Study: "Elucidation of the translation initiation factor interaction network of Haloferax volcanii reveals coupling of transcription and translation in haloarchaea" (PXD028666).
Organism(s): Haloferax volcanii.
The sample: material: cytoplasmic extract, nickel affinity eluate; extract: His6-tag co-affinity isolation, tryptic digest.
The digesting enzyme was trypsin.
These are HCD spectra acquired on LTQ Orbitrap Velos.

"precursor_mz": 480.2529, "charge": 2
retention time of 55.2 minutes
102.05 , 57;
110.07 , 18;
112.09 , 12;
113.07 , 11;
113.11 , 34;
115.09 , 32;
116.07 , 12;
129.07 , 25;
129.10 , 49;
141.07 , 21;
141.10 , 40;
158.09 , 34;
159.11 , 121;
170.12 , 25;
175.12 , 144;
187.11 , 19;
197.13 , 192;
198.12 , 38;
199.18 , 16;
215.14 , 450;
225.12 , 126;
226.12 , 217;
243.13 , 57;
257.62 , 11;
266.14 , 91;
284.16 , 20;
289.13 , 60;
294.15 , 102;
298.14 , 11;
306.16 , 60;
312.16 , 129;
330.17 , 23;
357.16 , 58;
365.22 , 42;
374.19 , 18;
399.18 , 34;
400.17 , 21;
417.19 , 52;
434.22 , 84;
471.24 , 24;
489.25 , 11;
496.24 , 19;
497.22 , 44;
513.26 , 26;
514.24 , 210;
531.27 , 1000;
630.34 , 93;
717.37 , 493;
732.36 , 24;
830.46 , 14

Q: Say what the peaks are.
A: y1 +R 175.12, y2 +M 306.16, y3 +Q 434.22, y4 +P 531.27, y4++ 266.14, y5 +V 630.34, y6 +S 717.37, y7 +L 830.46, b2 +EL 243.13, b3 +S 330.17, y1-NH3 158.09, y2-NH3 289.13, y3-NH3 417.19, y4-H2O 513.26, y4-NH3 514.24, y4-NH3++ 257.62, b2-H2O 225.12, b3-H2O 312.16, a1 102.05, a2 215.14, internal-SV-CO 159.11, internal-SV 187.11, internal-VP 197.13, internal-PQ-CO 198.12, internal-PQ 226.12, internal-SVP 284.16, internal-PQM 357.16, imm. R-NH3 112.09

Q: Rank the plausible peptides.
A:
* ELSVPQMR, probability 99%

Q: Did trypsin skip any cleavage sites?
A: Zero missed sites.

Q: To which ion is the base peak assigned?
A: It is y4 at m/z 531.27: the last 4 residues (PQMR), charge 1+.

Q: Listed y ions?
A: y1, y2, y3, y4, y5, y6 and y7.